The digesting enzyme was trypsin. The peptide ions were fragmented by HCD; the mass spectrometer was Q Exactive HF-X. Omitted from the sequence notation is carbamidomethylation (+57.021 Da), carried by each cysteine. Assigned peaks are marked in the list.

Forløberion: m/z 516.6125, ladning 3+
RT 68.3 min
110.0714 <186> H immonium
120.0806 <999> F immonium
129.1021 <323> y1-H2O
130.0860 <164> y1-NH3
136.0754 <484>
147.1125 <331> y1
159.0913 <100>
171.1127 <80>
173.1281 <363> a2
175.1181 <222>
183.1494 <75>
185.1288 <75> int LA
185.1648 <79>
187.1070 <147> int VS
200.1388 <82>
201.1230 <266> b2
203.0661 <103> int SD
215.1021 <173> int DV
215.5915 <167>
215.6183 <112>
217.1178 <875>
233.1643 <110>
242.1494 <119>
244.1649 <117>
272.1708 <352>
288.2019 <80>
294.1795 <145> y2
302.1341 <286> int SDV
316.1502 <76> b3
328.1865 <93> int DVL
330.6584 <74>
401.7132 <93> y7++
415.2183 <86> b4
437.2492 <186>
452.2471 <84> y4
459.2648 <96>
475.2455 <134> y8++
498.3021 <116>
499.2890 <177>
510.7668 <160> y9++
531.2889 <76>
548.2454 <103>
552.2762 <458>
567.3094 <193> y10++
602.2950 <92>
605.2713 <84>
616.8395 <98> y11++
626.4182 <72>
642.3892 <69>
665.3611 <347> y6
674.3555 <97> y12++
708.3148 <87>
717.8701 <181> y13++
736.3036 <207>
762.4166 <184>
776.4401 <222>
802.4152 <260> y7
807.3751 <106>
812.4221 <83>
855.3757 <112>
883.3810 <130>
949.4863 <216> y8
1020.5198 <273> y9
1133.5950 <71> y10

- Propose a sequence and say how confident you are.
  ISDVLAFHNVSAFK
Match confidence: very strong

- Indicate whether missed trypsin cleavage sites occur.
  Zero missed sites.

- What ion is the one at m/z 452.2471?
  The annotation at m/z 452.2471 is y4, which stands for the last 4 residues (SAFK), charge 1+.